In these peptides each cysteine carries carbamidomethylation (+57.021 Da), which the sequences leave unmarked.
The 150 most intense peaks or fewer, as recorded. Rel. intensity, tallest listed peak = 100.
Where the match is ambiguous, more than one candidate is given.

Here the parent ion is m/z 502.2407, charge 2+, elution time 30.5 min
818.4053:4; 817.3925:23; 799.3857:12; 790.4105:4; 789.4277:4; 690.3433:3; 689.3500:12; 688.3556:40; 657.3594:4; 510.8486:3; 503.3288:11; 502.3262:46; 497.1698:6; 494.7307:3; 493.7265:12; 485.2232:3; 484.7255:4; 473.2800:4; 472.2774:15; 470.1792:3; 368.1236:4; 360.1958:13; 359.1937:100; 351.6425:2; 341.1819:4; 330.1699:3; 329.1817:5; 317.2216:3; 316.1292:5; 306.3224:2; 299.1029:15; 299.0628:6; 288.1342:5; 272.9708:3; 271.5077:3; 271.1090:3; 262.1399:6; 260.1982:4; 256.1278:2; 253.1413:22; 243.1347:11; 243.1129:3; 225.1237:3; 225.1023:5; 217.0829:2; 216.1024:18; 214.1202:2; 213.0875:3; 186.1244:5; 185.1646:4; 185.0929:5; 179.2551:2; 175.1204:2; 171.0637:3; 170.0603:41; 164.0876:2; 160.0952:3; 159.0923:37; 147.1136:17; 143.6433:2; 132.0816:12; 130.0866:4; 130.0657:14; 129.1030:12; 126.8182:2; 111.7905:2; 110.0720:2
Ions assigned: y1 +K 147.1136, y2 +D 262.1399, y3 +P 359.1937, y4 +I 472.2774, y6 +SE 688.3556, y7 +E 817.3925, b2 +WE 316.1292, y1-H2O 129.1030, y1-NH3 130.0866, y3-H2O 341.1819, y7-H2O 799.3857, a2 288.1342, p-NH3++ 493.7265, internal PD-CO 185.0929, internal PD 213.0875, internal ES 217.0829, internal EI-H2O 225.1237, internal EI 243.1347, Imm-W 159.0923, Imm-W M+1 160.0952, y3 M+1 360.1958, y4 M+1 473.2800
Hits:
- WESEIPDK (99%)
Modifications: none | Formula: C45H66N10O16 | Calculated mass: 1002.4658 Da | Intensity explained: 52% | Bonds covered: 6 of 7 | Protein match: Flagellum-associated coiled-coil domain-containing protein 1 (FLACC1, Q96Q35)

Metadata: This one is from Homo sapiens. The protease used was trypsin. The data were collected using HCD fragmentation.